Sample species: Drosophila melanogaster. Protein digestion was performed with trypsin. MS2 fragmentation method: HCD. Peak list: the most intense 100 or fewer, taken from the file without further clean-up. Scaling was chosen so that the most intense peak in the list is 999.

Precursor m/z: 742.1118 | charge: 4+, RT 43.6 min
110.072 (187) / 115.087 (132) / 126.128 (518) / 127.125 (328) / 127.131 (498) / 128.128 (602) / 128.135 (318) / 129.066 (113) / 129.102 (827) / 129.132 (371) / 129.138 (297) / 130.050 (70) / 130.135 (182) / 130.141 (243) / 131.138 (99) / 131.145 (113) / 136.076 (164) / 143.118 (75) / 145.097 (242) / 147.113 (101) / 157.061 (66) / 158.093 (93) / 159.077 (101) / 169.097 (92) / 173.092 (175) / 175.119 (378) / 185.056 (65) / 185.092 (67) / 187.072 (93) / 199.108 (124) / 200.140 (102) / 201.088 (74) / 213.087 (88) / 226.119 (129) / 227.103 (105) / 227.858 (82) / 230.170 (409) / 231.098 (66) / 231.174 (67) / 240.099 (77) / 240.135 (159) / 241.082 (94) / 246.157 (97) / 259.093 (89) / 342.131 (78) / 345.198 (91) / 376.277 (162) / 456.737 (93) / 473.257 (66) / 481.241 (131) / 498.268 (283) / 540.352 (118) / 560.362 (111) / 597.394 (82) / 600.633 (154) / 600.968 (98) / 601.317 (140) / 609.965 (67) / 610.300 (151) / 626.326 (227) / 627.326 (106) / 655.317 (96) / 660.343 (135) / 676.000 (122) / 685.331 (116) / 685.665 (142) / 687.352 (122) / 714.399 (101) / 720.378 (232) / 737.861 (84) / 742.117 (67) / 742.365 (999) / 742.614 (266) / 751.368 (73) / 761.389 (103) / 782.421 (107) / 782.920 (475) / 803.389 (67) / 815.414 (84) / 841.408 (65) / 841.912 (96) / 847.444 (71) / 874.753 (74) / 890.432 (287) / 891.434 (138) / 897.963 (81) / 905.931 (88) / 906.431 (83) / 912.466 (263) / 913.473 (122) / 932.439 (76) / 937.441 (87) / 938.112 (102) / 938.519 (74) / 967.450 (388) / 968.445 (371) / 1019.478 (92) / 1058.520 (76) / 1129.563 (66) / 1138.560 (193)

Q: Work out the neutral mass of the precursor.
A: A neutral mass of 2964.418 Da follows from (m/z − 1.00728) × 4.

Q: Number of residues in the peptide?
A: It has 22 residues.

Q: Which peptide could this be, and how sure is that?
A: (tmt)-DQQLNADRDREQEPEPQQQQQR
Posterior probability: 0.99
Could also be: none found

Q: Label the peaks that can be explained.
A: y1 at 175.119 | y5 at 687.352 | y6 at 815.414 | y7 at 912.466 | y7++ at 456.737 | y9 at 1138.560 | b1 at 345.198 | b2 at 473.257 | b3 at 601.317 | b4 at 714.399 | b13+++ at 609.965 | b15+++ at 685.331 | y1-NH3 at 158.093 | b12-NH3++ at 841.408 | b13-NH3++ at 905.931 | p-NH3++++ at 737.861 | p++++ at 742.117 | int(PQQQQ) at 610.300 | intact tag at 230.170 | tag reporter at 126.128 | tag reporter at 127.125 | tag reporter at 127.131 | tag reporter at 128.128 | tag reporter at 128.135 | tag reporter at 129.132 | tag reporter at 129.138 | tag reporter at 130.135 | tag reporter at 130.141 | tag reporter at 131.138 | tag reporter at 131.145 | intact tag M+1 at 231.174 | b15+++ M+1 at 685.665 | b12-NH3++ M+1 at 841.912 | b13-NH3++ M+1 at 906.431 | y7 M+1 at 913.473

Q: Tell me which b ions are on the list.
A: b1, b2, b3, b4, b13 and b15.

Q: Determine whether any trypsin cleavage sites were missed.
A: Count: 2. Location: after R8 and R10.